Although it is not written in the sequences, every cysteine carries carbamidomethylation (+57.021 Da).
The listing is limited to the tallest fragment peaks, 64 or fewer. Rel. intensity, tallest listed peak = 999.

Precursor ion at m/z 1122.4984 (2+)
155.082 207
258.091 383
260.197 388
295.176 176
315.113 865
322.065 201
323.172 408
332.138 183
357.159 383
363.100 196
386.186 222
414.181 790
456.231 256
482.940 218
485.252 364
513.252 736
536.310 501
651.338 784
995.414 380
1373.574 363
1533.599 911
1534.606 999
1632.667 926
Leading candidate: VVGPCVVCSCCSDIDFELK
How sure: 90%
Alternative assignments: none
Molecular formula: C93H150N24O32S4
Calculated monoisotopic mass: 2242.9731 Da
Mass error: +4.1 ppm
Explained intensity: 84%
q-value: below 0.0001
Source protein: Phospholipid scramblase 1 (Plscr1, Q9JJ00)
Precursor neutral mass: 2242.982 Da
Residues whose order the peaks leave open: V1-C5, S9-I14, F16-E17, L18-K19
Ions assigned:
155.082 207 internal GP
258.091 383 internal PC
260.197 388 y(2)
295.176 176 none
315.113 865 internal GPC
322.065 201 none
323.172 408 none
332.138 183 none
357.159 383 internal PCV
363.100 196 internal CSD
386.186 222 none
414.181 790 internal VGPC
456.231 256 internal PCVV
482.940 218 none
485.252 364 a(5)
513.252 736 b(5)
536.310 501 y(4)
651.338 784 y(5)
995.414 380 none
1373.574 363 y(11)
1533.599 911 y(12)
1534.606 999 y(12) isotope
1632.667 926 y(13)

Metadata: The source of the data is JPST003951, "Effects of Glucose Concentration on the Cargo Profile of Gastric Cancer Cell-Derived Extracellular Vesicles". The analysed material came from Mus musculus. Conditions of this sample: strain: GAN-KP gastric cancer cells; material: extracellular vesicles from conditioned medium. The sample was digested using trypsin. The peptides were measured on Q Exactive.